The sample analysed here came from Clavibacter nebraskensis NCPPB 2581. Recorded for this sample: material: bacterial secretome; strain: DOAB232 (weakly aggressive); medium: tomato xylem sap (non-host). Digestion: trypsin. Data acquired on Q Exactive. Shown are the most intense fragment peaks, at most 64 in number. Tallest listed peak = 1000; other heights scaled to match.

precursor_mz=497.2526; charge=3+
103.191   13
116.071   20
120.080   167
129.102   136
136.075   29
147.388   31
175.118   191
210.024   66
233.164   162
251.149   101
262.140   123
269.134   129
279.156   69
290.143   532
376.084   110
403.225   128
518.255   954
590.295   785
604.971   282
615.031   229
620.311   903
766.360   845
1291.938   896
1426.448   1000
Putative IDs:
- LHFAAFDVADIDR | strong
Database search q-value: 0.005
Taxon: Clavibacter nebraskensis
Residues whose order the peaks leave open: L1-H2, F3-A9
Ion assignments:
immonium F 120.080
y1 175.118
b2 251.149
y2 290.143
y3 403.225
y4 518.255
y11²⁺ 620.311